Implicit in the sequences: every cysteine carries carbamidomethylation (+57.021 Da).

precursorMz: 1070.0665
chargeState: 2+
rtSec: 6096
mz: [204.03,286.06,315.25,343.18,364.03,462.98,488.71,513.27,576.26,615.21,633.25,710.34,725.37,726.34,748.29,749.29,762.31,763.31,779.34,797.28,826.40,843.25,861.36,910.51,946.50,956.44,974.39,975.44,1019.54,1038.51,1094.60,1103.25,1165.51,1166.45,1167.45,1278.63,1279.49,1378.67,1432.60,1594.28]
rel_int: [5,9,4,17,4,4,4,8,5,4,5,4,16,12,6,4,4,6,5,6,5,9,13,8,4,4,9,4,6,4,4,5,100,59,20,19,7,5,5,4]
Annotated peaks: y3 (343.18); y5 (513.27); y7 (725.37); y8 (826.40); y11 (1165.51); y12 (1278.63); b3 (286.06); b6 (615.21); b7 (762.31); b8 (861.36); b9 (974.39); b8-18 (843.25); b9-18 (956.44); a9 (946.50); b9 M+1 (975.44); y11 M+1 (1166.45); y12 M+1 (1279.49)
Call: IDGLTDM(ox)VIPELTPDGLPVK
Match confidence: secure
Molecular formula: C95H159N21O32S; Error: +0.2 ppm; Intensity explained: 68%; Backbone bonds with an ion: 9 of 19; Species: Filifactor alocis; Neutral mass: 2138.118 Da

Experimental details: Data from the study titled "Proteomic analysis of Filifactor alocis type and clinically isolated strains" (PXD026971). The sample comes from Filifactor alocis. Experimental condition: material: cells; medium: fastidious anaerobe agar; time: 3 days; extract: tryptic digest (PreOmics iST). Enzymatic digestion was performed using trypsin. Which instrument and fragmentation? Orbitrap Fusion and HCD. MS2 resolution: low (0.5 m/z tolerance).